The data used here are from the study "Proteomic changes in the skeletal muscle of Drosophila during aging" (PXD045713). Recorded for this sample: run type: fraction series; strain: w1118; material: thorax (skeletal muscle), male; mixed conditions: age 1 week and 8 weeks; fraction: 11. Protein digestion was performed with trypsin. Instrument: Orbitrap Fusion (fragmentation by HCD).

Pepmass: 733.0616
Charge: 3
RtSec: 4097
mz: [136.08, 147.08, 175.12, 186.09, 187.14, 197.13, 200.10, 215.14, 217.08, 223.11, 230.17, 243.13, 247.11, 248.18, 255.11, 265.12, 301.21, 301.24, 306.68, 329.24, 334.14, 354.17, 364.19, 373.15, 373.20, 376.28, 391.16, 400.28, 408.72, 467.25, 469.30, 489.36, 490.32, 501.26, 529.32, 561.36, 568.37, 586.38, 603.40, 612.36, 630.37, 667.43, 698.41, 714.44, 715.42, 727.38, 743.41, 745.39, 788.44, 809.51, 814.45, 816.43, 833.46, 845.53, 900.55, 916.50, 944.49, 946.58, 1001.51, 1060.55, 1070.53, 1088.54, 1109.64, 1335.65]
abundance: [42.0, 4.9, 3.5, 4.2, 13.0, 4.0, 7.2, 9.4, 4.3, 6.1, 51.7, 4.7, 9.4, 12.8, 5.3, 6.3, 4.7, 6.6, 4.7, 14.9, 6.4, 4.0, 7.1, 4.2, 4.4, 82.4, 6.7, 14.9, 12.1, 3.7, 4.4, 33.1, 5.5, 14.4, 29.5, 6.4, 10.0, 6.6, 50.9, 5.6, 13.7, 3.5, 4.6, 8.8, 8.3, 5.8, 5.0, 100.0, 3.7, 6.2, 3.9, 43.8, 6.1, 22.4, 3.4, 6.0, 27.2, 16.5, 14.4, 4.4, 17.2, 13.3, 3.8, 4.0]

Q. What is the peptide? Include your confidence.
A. [TMT6plex]-VAETDAQGSYTLENLK[TMT6plex] 99%

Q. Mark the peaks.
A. 376.28 y1 +K[TMT6plex] | 489.36 y2 +L | 603.40 y3 +N | 845.53 y5 +LE | 946.58 y6 +T | 1109.64 y7 +Y | 329.24 b1 +[TMT6plex]-V | 400.28 b2 +A | 529.32 b3 +E | 630.37 b4 +T | 745.39 b5 +D | 816.43 b6 +A | 944.49 b7 +Q | 1001.51 b8 +G | 1088.54 b9 +S | 586.38 y3-NH3 | 714.44 y4-H2O | 715.42 y4-NH3 | 612.36 b4-H2O | 1070.53 b9-H2O | 301.24 a1 | 788.44 a6 | 916.50 a7 | 1060.55 a9 | 727.38 p-NH3+++ | 186.09 internal QG | 187.14 internal TL-CO | 197.13 internal TL-H2O | 200.10 internal AQ | 215.14 internal TL | 217.08 internal TD | 243.13 internal LE | 247.11 internal YT-H2O | 265.12 internal YT | 136.08 Y immonium | 230.17 whole tag

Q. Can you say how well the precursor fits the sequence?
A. Calculated m/z: 733.0633; error: -2.3 ppm.

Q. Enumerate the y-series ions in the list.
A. y1, y2, y3, y5, y6 and y7.